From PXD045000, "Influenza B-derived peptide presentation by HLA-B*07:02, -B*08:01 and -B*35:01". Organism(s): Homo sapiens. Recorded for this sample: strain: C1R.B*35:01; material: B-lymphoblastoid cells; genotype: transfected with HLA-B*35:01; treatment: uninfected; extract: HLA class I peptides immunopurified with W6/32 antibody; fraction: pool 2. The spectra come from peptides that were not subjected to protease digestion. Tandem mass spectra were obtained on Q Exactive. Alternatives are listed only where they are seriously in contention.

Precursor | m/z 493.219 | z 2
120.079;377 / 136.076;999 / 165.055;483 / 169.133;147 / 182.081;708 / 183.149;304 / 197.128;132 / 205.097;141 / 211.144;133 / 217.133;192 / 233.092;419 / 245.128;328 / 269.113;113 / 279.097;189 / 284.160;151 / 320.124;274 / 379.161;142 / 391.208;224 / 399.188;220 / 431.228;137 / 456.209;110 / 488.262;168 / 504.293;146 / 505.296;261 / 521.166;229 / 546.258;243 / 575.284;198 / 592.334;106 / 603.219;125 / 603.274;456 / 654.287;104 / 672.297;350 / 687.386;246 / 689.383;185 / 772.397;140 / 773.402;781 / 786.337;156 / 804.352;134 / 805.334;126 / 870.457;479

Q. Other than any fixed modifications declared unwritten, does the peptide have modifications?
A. Nope.

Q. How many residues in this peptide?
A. A total of 9 residues.

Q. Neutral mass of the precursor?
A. Applying (m/z − 1.00728) × 2 yields 984.423 Da.

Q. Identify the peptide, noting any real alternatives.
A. FPVSDGSNY (confidence 0.95)

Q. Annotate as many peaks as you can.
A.
182.081: y1
245.128: b2
431.228: b4
546.258: b5
603.274: b6
804.352: b8
279.097: y2-NH3
672.297: b7-H2O
786.337: b8-H2O
217.133: a2
575.284: a6
169.133: int. PV-CO
197.128: int. PV
284.160: int. PVS
399.188: int. PVSD
456.209: int. PVSDG
120.079: imm. F
136.076: imm. Y

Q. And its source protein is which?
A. GPI-anchor transamidase component PIGT (PIGT, Q969N2), residues 496 to 504.

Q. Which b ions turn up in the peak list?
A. b2, b4, b5, b6 and b8.

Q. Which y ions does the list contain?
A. y1.